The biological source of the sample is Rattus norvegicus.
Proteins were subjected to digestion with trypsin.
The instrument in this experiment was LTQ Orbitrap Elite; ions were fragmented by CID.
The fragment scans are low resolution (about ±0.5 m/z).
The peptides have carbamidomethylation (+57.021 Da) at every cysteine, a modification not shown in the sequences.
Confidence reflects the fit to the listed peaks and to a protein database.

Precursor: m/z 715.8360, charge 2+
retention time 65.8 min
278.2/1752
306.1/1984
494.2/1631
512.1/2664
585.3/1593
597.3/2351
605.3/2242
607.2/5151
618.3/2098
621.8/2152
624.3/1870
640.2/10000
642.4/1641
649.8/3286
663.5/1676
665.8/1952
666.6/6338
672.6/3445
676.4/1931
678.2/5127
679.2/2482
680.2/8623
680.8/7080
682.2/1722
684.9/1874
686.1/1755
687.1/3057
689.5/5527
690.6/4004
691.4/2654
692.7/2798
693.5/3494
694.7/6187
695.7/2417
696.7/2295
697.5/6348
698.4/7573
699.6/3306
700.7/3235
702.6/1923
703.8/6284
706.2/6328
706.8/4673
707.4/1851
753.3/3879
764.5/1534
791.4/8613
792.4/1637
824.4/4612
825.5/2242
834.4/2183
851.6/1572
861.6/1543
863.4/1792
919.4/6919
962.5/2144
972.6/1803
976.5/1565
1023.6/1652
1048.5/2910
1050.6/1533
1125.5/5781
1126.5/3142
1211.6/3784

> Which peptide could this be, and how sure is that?
LFM[Oxidation]AQALQEYSN
P(correct): 0.99

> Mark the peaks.
| m/z | ion |
|---|---|
| 512.1 | y4 |
| 640.2 | y5 |
| 753.3 | y6 |
| 824.4 | y7 |
| 1023.6 | y9 |
| 607.2 | b5 |
| 678.2 | b6 |
| 791.4 | b7 |
| 919.4 | b8 |
| 1048.5 | b9 |
| 1211.6 | b10 |
| 494.2 | y4-H2O |
| 706.8 | prec-H2O^2 |
| 679.2 | b6 isotope |
| 792.4 | b7 isotope |
| 825.5 | y7 isotope |